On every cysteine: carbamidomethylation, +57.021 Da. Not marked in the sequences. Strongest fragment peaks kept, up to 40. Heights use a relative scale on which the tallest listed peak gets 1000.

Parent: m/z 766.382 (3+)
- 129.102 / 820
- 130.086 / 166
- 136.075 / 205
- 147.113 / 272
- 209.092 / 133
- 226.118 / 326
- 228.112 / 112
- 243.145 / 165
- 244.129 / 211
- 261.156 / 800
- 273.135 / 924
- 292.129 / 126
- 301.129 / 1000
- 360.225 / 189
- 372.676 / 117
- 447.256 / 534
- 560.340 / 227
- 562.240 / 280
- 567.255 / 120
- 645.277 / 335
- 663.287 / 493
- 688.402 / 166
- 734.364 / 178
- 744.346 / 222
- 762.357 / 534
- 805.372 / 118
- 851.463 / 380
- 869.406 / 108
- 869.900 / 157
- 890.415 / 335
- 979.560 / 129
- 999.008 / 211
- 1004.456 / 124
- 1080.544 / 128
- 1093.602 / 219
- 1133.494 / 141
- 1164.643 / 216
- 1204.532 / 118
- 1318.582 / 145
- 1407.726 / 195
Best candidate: HYGGFTVQNEANKYQISVNK
Confidence: 99%
Mods: none
Explained intensity: 95%
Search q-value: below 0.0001
Protein: Fibrinogen beta chain (FGB, P02675)
Protein positions: 355-374
Organism: Homo sapiens
Precursor neutral mass: 2296.124 Da
Annotated peaks: 301.129 is b2; 273.135 is a2; 129.102 is y1-H2O; 261.156 is y2; 447.256 is y4; 762.357 is b7; 663.287 is b6; 851.463 is y7; 645.277 is b6-H2O; 890.415 is b8; 562.240 is b5; 147.113 is y1; 560.340 is y5; 744.346 is b7-H2O; 1093.602 is y9; 1164.643 is y10; 999.008 is y18++; 244.129 is y2-NH3; 136.075 is imm(Y); 1407.726 is y12; 360.225 is y3; 734.364 is a7; 130.086 is y1-NH3; 688.402 is y6; 243.145 is y2-H2O; 869.900 is b15++ M+1; 1318.582 is b12; 1133.494 is b10; 979.560 is y8; 1080.544 is y19++; 292.129 is internal-YQ; 1004.456 is b9; 567.255 is b10++; 1204.532 is b11; 805.372 is b14++; 372.676 is b7-H2O++; 869.406 is b15++

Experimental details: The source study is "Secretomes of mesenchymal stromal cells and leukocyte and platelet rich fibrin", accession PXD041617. The sample material stems from Homo sapiens. Sample conditions: material: L-PRF conditioned medium; extract: conditioned medium, 3 kDa ultrafiltration. Cleaved with trypsin. The spectra come from LTQ Orbitrap Elite, and fragmentation was by HCD.